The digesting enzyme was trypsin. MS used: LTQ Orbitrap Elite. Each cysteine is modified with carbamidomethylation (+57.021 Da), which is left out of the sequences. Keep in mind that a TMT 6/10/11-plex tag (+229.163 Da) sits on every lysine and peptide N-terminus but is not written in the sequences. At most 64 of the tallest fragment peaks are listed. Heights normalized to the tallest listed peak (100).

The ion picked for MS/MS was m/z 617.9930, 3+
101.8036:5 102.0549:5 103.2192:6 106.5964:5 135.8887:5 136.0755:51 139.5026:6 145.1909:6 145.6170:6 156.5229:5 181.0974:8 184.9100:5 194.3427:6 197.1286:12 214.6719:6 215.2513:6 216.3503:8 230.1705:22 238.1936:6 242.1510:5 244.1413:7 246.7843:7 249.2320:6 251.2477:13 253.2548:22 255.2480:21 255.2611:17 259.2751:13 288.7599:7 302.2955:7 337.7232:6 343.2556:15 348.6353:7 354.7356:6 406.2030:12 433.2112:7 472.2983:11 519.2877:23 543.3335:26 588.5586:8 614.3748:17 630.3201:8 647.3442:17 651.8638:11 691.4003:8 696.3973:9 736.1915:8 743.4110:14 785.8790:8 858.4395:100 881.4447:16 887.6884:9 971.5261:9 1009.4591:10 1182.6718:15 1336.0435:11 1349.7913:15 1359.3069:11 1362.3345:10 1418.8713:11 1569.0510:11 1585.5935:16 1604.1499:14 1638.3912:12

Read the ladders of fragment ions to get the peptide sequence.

Taking the precursor at m/z 617.9930 with its charge of 3+, we get a neutral mass of 1850.957 Da.

Series: y; read from: C-terminus; start: water plus a proton (19.018):
y? 406.2030: +387.1852 = a gap of unknown composition
y? 519.2877: +113.0847 = L/I
y? 647.3442: +128.0565 = Q
y? 881.4447: +234.1005 = a gap (could be A + Y, or F + S, or H + P, in either order)
Taking the last y ion from MH+ leaves 970.52 = a gap of unknown composition

b ladder (N-terminus first), start = proton (1.007):
b1 343.2556: +342.2483 = L/I with the terminal +229.16
b2 472.2983: +129.0427 = E
b3 543.3335: +71.0352 = A
b4 614.3748: +71.0413 = A
b5 743.4110: +129.0362 = E
b6 858.4395: +115.0285 = D
b7 971.5261: +113.0866 = L/I

Together the steps give LEAAEDL{234.1005}QL{387.1852}, with each open stretch written as its mass. Leu and Ile weigh the same, so both are written L.

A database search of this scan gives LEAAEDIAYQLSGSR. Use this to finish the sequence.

Gap 234.1005 -> AY (234.100)
Gap 387.1852 -> SGSR (387.187)
The whole peptide comes to 1850.958 Da, against 1850.957 measured.

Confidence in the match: near certain
Interpreted peaks: imm E 102.0549 | imm Y 136.0755 | intact tag 230.1705 | internal QL 242.1510 | y2-H2O 244.1413 | b1 343.2556 | y4 406.2030 | b2 472.2983 | y5 519.2877 | b3 543.3335 | b4 614.3748 | y6-NH3 630.3201 | y6 647.3442 | b5 743.4110 | b6 858.4395 | y8 881.4447 | b7 971.5261